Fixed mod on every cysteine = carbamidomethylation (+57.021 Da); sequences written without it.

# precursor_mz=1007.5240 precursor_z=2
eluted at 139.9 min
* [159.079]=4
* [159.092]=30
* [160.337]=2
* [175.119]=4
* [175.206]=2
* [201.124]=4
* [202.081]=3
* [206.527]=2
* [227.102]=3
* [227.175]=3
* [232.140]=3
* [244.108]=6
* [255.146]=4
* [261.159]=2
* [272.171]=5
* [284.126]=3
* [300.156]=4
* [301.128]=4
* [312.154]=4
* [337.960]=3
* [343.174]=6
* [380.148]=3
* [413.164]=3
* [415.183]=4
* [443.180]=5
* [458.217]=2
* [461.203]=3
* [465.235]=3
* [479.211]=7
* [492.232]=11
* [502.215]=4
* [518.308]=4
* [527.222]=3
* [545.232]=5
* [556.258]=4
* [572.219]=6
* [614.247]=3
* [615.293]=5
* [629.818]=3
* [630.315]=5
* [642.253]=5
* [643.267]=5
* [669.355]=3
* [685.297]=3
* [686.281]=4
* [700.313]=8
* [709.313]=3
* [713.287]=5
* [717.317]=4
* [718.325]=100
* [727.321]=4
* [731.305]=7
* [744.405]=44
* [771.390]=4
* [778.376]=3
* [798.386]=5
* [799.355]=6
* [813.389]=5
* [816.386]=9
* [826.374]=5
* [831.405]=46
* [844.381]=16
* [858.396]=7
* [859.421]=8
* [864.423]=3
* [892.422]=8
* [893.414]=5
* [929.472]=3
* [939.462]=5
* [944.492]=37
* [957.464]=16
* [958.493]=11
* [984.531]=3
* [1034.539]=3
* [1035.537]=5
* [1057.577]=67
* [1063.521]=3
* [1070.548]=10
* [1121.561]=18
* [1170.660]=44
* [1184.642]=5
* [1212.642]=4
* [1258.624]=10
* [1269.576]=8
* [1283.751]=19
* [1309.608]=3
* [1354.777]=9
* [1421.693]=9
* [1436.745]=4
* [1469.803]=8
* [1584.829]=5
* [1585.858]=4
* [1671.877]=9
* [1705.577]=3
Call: VGWSDDALIIILPESEEK (0.99)
Mods: none; Calculated monoisotopic mass: 2013.0306 Da; Backbone bonds with an ion: 12 of 17; Protein match: Cyclic pyranopterin monophosphate synthase (moaC, O66810); Precursor neutral mass: 2013.033 Da; Residues the ladder does not order: V1-G2, P13-E14, S15-K18
Ion assignments: 159.092: W immonium; 227.102: int. PE; 227.175: int. LI; 244.108: int. GW; 300.156: int. DAL; 343.174: b3; 415.183: int. DDAL; 492.232: y4; 527.222: b5-H2O; 545.232: b5; 572.219: int. PESEE; 642.253: b6-H2O; 700.313: y6-H2O; 713.287: b7-H2O; 718.325: y6; 731.305: b7; 813.389: y7-H2O; 816.386: a8; 826.374: b8-H2O; 831.405: y7; 844.381: b8; 929.472: y16 2+; 939.462: b9-H2O; 944.492: y8; 957.464: b9; 1057.577: y9; 1070.548: b10; 1170.660: y10; 1283.751: y11; 1354.777: y12; 1469.803: y13; 1584.829: y14; 1671.877: y15

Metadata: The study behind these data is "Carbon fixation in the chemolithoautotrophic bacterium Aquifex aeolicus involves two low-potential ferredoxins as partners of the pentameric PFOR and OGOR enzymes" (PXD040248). The sample originates from Aquifex aeolicus. Shotgun proteomic profiling of the chemolithoautotrophic hyperthermophile Aquifex aeolicus grown on hydrogen, thiosulfate and CO2, to check which carbon fixation enzymes (reverse TCA cycle, putative Wood-Ljungdahl-like pathway) are produced. These two runs are duplicate total-protein extracts prepared with the S-Trap method; there is no experimental contrast. The sample: strain: VF5; material: cells; medium: SME mineral medium with H2/CO2 and thiosulfate; time: late exponential phase; extract: soluble fraction. The peptides come from proteins digested with trypsin. Fragmentation by HCD; spectra measured on Q Exactive.